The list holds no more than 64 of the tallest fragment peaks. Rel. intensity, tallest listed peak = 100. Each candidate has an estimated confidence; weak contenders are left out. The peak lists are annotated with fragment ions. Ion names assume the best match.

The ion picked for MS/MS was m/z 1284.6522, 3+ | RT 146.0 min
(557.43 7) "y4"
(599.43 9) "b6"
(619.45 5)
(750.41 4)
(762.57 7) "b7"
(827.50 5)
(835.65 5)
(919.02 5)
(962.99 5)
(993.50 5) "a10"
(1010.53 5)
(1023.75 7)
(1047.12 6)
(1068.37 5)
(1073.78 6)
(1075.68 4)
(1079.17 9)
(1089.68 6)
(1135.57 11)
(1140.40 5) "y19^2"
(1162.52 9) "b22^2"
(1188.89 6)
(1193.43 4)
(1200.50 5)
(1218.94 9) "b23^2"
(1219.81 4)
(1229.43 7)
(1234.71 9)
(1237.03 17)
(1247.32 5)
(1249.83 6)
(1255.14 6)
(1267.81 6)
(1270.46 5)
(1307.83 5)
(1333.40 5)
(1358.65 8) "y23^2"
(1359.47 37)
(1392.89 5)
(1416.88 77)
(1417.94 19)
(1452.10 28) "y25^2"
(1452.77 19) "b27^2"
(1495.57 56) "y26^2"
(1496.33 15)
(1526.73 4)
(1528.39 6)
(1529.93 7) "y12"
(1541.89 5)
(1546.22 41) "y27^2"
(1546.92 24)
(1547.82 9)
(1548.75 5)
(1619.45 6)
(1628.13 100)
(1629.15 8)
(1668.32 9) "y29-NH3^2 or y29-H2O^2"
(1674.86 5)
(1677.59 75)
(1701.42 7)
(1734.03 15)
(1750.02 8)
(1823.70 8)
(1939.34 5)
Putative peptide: TGDLIVYTSADPVLQIAAHEDIIPLEELYDIC(+57.02)EK(+8.01) - favoured, 80%
Neutral mass: 3850.935 Da

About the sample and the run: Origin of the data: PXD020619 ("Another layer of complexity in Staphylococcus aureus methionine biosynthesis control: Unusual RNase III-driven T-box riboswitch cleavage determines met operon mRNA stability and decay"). The sample under study is from Staphylococcus aureus subsp. aureus str. Newman. The digesting enzyme was trypsin. Note that fragmentation was by CID. Fragments were measured at unit resolution, so match them within 0.5 m/z.